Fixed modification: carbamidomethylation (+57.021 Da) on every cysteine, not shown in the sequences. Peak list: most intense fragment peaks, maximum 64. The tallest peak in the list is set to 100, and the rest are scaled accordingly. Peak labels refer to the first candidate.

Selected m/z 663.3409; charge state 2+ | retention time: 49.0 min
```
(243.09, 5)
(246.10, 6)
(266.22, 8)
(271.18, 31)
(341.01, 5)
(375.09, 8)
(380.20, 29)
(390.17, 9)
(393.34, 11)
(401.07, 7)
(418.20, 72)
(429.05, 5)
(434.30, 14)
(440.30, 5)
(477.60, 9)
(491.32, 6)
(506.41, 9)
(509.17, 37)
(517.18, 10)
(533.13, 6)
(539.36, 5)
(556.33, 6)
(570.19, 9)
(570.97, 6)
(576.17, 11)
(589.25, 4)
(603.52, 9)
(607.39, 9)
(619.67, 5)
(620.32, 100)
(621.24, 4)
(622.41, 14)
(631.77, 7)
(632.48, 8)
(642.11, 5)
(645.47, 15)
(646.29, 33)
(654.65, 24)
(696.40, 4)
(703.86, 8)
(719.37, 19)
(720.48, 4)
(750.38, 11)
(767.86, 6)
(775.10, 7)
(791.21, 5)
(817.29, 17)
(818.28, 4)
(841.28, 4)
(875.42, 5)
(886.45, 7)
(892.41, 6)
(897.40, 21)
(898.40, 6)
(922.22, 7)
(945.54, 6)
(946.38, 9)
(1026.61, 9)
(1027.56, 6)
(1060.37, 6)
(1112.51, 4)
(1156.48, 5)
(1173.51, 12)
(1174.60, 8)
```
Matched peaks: {"266.22": "y2+ +LK[+6.0201]", "380.20": "y3+ +N", "509.17": "y4+ +E", "622.41": "y5+ +I", "750.38": "y6+ +Q", "897.40": "y7+ +M[+15.9949]", "1026.61": "y8+ +E", "570.19": "y9++ +L", "429.05": "b4+", "576.17": "b5+ +M[+15.9949]", "817.29": "b7+ +QI", "946.38": "b8+ +E", "1060.37": "b9+ +N", "1173.51": "b10+ +L", "491.32": "y4-H2O+", "1156.48": "b10-NH3+", "401.07": "a4+", "818.28": "b7+ 13C", "898.40": "y7+ 13C", "1027.56": "y8+ 13C", "1174.60": "b10+ 13C"}
Match: ADLEM[+15.9949]QIENLK[+6.0201] (confidence 99%)
PTMs: oxidation on M5 and a heavy SILAC label on K11; Chemical formula: C49[13C]6H94N14O21S; Theoretical neutral mass: 1324.6640 Da; Mass error: +2.5 ppm; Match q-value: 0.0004; Observed mass: 1324.667 Da; Residues the ladder does not order: A1-D2

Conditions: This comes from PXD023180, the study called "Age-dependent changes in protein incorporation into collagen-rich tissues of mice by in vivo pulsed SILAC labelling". Source species: Mus musculus. Recorded for this sample: treatment: pulsed SILAC heavy lysine diet. The proteins had been digested by trypsin. Fragment ions were generated by CID. Low-resolution MS/MS; allow 0.5 m/z on fragment masses.